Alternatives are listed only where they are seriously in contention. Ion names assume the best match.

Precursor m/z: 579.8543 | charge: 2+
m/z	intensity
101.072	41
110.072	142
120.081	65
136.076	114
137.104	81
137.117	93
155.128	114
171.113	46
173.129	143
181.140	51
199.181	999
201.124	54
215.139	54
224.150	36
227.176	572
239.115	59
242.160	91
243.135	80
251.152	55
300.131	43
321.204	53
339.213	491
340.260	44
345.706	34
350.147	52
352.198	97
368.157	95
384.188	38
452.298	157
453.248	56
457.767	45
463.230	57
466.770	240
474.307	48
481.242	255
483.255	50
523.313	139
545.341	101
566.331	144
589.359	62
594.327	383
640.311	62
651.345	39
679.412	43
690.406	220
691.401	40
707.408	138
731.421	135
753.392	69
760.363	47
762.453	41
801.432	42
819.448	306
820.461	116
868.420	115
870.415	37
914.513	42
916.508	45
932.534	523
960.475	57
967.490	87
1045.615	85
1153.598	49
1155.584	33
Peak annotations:
immonium H: 110.072
y1-H2O: 137.117
y1: 155.128
a2: 199.181
internal LE-CO: 215.139
y2-H2O: 224.150
b2: 227.176
internal TH: 239.115
y2: 242.160
internal LE: 243.135
internal HL: 251.152
y3-H2O: 321.204
y3: 339.213
b3: 340.260
y6++: 345.706
internal ETH-H2O: 350.147
internal THL: 352.198
internal ETH: 368.157
y4: 452.298
y8-H2O++: 457.767
y8++: 466.770
internal LETH: 481.242
y9++: 523.313
y5: 589.359
a6: 679.412
y6: 690.406
b6: 707.408
y7-H2O: 801.432
y7: 819.448
y8: 932.534
y9: 1045.615
ID: LLLETHLPSK(+8.01), 0.99
Modifications: a heavy SILAC label on K10; Chemical formula: C47[13C]6H91N11[15N]2O15; Precursor mass error: +3.5 ppm; Explained intensity: 68%; Bond coverage: 9 of 9

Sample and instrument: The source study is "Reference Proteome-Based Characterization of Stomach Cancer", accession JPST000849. The sample originates from Homo sapiens. Enzymatic digestion was performed using trypsin. For these measurements the instrument was Q Exactive and fragmentation was done by HCD.